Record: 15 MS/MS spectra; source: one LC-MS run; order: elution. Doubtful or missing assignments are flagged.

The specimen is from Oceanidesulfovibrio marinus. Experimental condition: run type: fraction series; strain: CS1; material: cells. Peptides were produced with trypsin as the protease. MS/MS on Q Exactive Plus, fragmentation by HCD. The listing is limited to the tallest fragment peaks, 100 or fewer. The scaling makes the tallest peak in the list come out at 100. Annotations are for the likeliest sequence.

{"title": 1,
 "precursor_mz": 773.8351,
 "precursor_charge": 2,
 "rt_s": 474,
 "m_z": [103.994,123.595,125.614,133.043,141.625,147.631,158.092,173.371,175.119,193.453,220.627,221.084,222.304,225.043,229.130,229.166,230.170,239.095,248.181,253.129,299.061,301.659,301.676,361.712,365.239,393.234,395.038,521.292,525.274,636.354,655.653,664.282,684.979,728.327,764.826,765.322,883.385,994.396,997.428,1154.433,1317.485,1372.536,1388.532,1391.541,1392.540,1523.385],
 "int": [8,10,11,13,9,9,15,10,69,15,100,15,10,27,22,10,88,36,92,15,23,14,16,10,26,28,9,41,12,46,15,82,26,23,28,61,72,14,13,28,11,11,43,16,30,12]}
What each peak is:
175.119	y1
664.282	y6
994.396	y9
1154.433	y10
393.234	b1
883.385	b5
997.428	b6
1372.536	b10
158.092	y1-NH3
229.130	y2-NH3
365.239	a1
525.274	a2
764.826	prec-H2O^2+
765.322	prec-NH3^2+
133.043	imm. C(cam)
230.170	cleaved tag
Candidate sequences:
#1 [TMT6plex]-YC[Carbamidomethyl]QSDNSGC[Carbamidomethyl]AR - 0.70
#2 something else - 0.30

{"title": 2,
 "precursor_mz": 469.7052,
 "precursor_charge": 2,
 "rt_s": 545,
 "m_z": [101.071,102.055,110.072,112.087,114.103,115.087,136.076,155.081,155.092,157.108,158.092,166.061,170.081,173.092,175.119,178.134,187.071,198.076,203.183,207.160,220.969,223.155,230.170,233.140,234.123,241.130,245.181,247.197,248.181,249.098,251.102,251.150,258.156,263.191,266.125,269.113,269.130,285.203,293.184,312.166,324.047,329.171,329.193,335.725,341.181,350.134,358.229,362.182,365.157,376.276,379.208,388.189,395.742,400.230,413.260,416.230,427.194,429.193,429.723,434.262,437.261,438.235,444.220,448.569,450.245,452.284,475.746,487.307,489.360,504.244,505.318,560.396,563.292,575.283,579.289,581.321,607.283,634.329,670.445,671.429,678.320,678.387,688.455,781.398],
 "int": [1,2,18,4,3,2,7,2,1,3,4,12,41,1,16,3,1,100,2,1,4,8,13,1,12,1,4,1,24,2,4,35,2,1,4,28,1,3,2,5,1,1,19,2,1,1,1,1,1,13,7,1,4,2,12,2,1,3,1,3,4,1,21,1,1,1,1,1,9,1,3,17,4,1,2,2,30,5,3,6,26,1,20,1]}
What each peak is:
175.119	y1
329.193	y3
400.230	y4
563.292	y5
678.320	y6
157.108	y1-H2O
158.092	y1-NH3
312.166	y3-NH3
112.087	imm. R-NH3
136.076	imm. Y
Candidate sequences:
#1 [Acetyl]-M[Oxidation]ADYAGPR - 0.65
#2 something else - 0.35

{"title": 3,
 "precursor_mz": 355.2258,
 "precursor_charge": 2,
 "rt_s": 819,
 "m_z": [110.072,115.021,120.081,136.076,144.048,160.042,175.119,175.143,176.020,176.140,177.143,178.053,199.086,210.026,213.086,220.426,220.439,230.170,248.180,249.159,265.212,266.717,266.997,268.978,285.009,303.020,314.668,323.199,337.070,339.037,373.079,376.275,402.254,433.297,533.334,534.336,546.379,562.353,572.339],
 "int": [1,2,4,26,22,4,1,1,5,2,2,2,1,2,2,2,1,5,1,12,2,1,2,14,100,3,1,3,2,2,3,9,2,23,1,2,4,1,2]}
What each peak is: no ion series assigned
Candidate sequences: none found

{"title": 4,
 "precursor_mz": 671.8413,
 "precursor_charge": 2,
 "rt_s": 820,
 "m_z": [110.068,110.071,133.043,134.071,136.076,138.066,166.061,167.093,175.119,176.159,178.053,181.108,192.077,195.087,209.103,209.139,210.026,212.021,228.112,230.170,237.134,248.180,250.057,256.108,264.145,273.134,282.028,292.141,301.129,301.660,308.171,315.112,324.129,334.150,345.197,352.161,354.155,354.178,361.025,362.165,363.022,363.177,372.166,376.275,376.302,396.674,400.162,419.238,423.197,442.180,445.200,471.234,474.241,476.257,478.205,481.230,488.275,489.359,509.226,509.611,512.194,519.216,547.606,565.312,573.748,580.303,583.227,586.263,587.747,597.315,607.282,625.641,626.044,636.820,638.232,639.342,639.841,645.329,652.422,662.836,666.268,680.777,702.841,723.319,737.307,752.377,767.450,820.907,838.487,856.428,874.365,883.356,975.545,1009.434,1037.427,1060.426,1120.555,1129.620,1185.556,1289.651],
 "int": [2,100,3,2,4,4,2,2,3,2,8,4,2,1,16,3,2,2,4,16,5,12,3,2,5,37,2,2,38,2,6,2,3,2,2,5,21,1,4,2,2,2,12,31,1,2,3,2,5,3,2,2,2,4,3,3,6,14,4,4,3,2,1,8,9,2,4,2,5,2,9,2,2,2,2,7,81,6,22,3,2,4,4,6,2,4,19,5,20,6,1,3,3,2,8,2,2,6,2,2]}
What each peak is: no ion series assigned
Candidate sequences: no reliable match

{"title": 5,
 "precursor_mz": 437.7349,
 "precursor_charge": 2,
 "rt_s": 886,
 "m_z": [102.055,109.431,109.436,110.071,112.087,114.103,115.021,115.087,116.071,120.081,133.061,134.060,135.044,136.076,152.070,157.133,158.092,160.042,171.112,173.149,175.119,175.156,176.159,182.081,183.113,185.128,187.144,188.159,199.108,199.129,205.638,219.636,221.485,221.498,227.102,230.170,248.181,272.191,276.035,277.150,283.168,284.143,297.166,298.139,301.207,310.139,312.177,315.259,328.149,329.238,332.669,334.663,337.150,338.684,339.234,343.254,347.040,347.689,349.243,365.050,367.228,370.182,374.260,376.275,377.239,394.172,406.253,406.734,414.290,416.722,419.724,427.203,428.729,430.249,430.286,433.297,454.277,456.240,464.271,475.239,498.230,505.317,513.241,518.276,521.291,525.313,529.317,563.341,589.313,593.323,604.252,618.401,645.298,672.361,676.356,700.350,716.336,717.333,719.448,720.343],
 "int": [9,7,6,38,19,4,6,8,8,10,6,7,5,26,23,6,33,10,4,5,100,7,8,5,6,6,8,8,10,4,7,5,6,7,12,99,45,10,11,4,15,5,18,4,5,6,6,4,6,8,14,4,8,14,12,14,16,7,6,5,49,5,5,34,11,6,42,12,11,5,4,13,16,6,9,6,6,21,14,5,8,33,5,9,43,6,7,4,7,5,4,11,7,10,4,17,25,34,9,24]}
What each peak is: no ion series assigned
Candidate sequences: unidentified

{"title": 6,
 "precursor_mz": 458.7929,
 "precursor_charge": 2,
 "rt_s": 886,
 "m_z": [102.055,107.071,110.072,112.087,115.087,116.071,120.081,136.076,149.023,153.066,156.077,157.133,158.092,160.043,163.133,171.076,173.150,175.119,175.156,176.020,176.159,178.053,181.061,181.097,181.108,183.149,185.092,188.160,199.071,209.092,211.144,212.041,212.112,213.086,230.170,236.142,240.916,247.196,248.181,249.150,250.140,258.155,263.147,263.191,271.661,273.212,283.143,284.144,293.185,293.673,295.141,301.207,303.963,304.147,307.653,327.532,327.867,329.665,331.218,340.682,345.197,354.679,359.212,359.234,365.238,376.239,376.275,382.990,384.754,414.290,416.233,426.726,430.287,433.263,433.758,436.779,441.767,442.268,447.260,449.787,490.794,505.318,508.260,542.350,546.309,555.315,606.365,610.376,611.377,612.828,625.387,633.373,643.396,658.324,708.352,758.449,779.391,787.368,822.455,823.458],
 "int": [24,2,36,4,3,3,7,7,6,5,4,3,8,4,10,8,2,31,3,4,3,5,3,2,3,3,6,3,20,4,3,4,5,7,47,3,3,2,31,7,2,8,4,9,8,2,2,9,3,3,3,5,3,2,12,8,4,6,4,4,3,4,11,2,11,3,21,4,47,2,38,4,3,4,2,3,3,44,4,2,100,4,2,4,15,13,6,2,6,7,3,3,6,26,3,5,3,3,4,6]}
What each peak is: no ion series assigned
Candidate sequences: no reliable match

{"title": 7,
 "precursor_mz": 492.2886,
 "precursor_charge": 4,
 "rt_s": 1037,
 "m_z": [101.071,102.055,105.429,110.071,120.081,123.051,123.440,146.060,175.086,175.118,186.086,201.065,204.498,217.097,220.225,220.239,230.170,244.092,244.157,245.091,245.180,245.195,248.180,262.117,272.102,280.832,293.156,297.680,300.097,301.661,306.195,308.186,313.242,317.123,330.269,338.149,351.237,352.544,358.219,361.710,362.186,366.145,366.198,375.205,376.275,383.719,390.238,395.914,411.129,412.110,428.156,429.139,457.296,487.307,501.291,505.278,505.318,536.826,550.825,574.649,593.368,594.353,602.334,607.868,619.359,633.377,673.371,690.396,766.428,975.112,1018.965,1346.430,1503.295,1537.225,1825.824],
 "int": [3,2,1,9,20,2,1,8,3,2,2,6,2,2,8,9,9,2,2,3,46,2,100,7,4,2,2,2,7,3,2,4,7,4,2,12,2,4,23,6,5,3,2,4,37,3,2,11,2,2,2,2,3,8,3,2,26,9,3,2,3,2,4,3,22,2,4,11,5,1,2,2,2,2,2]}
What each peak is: no ion series assigned
Candidate sequences: no confident match

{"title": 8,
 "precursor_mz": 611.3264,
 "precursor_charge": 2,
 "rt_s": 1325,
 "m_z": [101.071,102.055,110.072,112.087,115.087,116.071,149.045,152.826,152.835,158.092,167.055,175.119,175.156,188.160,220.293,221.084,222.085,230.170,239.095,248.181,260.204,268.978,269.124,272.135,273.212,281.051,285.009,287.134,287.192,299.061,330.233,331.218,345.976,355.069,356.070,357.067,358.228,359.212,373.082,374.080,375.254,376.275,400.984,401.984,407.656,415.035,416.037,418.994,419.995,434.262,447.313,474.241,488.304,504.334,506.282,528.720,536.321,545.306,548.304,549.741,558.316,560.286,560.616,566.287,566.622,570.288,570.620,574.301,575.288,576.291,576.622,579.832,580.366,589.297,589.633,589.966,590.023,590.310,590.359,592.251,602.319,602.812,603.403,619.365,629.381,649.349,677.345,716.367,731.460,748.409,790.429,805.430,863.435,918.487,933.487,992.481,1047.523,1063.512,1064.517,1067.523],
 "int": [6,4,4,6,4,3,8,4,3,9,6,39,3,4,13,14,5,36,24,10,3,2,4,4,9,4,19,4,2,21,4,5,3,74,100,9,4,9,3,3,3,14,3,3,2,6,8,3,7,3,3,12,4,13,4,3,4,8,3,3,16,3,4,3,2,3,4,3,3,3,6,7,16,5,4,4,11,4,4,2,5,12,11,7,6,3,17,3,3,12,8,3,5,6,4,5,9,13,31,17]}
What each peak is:
175.119	y1
545.306	y4
287.192	b1
434.262	b2
548.304	b3
677.345	b4
790.429	b5
918.487	b6
1047.523	b7
158.092	y1-NH3
287.134	y2-NH3
649.349	a4
602.319	prec-H2O^2+
602.812	prec-NH3^2+
101.071	imm. Q
102.055	imm. E
112.087	imm. R-NH3
230.170	cleaved tag
Candidate sequences:
#1 [TMT6plex]-GFNELQER - 0.85
#2 something else - 0.15

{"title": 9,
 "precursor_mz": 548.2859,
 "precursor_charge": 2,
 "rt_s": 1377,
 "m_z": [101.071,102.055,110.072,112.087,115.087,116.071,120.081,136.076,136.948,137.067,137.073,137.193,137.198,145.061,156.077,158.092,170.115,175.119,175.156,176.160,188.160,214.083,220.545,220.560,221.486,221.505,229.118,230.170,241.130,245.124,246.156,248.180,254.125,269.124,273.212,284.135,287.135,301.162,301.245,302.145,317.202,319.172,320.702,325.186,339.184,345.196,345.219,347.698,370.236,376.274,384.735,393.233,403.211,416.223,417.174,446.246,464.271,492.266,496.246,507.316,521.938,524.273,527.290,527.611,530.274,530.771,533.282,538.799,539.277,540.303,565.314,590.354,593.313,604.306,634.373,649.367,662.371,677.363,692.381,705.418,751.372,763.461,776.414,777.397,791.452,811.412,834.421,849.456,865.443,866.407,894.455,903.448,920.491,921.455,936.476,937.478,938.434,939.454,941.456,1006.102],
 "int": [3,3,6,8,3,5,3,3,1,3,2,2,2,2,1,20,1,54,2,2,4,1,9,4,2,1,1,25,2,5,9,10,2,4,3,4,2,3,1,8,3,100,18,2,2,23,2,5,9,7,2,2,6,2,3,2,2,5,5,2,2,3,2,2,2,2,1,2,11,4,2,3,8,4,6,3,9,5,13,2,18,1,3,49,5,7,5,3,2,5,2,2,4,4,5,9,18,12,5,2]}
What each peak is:
175.119	y1
319.172	y3
604.306	y6
751.372	y7
345.196	b1
492.266	b2
662.371	b4
777.397	b5
834.421	b6
921.455	b7
158.092	y1-NH3
245.124	y2-NH3
301.162	y3-H2O
302.145	y3-NH3
417.174	y4-NH3
903.448	b7-H2O
317.202	a1
464.271	a2
634.373	a4
539.277	prec-H2O^2+
145.061	int(GS)
229.118	int(ID)
112.087	imm. R-NH3
120.081	imm. F
230.170	cleaved tag
Candidate sequences:
#1 [TMT6plex]-DFGIDGSR - 0.80
#2 something else - 0.20
Probable co-eluting peptide: [TMT6plex]-SEFVVER, charge 2, m/z 547.81; its peaks: b2 446.246, b3 593.313, y5 649.367, b4 692.381, b5 791.452, b6 920.491

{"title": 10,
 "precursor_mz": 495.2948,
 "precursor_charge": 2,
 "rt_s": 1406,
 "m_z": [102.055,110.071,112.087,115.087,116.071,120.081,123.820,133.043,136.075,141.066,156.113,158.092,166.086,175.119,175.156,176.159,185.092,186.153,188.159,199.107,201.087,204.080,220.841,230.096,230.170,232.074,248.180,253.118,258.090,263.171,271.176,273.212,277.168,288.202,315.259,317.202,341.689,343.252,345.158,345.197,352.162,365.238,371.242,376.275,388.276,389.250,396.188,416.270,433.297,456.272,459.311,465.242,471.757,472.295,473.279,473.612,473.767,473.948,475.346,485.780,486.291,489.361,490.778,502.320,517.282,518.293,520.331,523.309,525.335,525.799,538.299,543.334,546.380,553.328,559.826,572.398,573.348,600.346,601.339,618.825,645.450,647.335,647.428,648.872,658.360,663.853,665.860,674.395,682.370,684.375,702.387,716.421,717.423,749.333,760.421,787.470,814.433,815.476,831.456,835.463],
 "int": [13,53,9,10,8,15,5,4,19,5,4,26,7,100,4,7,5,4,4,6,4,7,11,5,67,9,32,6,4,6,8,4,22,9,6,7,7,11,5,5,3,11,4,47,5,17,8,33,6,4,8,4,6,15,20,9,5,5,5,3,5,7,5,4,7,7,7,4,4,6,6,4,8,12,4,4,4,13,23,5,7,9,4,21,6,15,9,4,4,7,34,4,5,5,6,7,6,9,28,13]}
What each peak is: no ion series assigned
Candidate sequences: no confident match

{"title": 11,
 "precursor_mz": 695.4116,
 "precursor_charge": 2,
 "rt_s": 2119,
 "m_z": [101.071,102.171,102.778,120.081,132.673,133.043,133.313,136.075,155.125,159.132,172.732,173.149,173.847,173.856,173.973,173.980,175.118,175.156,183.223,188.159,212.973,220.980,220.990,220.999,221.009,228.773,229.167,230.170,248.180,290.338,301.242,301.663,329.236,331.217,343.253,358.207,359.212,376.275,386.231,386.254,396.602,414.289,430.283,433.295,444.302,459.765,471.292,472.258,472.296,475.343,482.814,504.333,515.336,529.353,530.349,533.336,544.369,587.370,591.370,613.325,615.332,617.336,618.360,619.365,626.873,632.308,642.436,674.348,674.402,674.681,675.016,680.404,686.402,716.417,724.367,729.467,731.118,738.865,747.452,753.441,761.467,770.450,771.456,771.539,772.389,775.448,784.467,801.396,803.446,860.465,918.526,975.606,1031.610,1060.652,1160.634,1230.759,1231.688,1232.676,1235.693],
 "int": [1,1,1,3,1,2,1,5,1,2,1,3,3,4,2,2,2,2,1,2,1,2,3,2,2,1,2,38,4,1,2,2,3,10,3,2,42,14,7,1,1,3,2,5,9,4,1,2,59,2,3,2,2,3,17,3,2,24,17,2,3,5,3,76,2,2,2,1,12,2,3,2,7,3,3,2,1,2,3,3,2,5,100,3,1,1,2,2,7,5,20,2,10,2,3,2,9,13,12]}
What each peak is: no ion series assigned
Candidate sequences: no confident match
A peptide near this m/z would explain some peaks: [TMT6plex]-VTVLSVQGK[TMT6plex], charge 2, m/z 694.95; its peaks: y1 376.275, b2 430.283, y2 433.295, b3 529.353, b4 642.436, b5 729.467, y5 747.452, y8 1060.652

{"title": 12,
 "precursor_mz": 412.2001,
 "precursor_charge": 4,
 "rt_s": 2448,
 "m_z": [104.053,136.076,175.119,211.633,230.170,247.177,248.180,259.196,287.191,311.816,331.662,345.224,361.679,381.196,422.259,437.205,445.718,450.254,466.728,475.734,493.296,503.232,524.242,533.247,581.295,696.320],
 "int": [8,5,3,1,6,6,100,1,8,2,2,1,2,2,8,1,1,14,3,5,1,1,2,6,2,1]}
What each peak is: no ion series assigned
Candidate sequences: not identified

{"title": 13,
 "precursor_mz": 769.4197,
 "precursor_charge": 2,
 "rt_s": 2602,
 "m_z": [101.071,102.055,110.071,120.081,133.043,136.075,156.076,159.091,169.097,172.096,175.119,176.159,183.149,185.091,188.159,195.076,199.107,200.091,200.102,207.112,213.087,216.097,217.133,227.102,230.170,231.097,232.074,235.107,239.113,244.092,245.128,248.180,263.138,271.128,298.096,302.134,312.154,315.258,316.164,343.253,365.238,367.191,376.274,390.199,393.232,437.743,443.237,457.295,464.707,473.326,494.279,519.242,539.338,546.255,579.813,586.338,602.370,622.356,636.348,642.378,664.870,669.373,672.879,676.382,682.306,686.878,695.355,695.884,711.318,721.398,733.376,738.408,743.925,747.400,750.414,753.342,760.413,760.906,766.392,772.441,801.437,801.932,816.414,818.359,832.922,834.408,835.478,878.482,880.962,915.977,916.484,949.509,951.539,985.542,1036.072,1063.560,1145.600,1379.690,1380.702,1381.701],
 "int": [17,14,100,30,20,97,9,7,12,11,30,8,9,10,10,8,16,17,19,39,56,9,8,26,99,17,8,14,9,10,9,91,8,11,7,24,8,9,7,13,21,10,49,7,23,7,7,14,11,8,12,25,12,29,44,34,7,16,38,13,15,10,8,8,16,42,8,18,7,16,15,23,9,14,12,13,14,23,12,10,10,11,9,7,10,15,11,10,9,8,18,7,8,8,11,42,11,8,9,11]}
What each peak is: no ion series assigned
Candidate sequences: none found

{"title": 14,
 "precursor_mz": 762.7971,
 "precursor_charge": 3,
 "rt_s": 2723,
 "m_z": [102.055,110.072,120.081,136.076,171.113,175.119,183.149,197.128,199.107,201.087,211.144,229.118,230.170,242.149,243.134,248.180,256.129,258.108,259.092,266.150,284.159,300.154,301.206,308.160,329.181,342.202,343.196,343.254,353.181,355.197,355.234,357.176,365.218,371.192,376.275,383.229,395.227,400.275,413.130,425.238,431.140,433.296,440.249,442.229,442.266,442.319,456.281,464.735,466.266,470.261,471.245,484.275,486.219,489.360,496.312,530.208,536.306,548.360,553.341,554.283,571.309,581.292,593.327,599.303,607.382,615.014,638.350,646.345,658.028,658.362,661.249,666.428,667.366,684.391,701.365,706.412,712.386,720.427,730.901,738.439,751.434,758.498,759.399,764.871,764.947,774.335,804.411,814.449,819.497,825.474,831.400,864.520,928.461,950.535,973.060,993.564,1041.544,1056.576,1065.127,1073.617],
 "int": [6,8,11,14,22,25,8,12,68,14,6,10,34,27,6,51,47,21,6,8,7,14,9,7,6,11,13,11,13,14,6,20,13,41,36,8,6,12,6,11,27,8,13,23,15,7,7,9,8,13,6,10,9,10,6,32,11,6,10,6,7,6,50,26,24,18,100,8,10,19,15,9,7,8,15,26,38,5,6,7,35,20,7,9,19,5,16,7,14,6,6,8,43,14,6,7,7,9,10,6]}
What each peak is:
376.275	y1
548.360	y3
758.498	y5
1073.617	y7
343.254	b1
442.319	b2
607.382	b7^2+
764.947	b9^2+
102.055	imm. E
230.170	cleaved tag
Candidate sequences:
#1 [TMT6plex]-LVVAEK[TMT6plex]DWEPIATK[TMT6plex] - 0.40
#2 something else - 0.60

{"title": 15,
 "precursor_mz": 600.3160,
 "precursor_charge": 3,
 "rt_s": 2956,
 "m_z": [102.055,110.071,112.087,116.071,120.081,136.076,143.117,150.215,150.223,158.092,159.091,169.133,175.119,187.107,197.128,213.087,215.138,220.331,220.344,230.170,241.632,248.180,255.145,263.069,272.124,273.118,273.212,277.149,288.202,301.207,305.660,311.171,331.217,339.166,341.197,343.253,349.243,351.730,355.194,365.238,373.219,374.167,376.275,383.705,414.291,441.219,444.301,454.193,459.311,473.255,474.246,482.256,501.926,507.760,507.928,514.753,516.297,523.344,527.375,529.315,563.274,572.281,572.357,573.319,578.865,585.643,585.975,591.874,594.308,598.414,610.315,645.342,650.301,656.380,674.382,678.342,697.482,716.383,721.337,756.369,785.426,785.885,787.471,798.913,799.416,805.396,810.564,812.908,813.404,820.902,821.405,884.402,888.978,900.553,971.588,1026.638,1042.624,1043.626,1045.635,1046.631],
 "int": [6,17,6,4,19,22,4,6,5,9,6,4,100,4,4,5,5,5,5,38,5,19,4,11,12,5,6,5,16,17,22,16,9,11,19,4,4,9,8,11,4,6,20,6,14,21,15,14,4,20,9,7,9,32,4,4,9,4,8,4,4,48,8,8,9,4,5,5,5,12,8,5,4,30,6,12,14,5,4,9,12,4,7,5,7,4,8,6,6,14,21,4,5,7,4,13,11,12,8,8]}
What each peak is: no ion series assigned
Candidate sequences: unidentified
A peptide near this m/z would explain some peaks: [TMT6plex]-AILAVLTDR, charge 2, m/z 600.88; its peaks: y1 175.119, b2 414.291, b3 527.375, b4 598.414, y6 674.382, b5 697.482, y7 787.471, b6 810.564, y8 900.553, b8 1026.638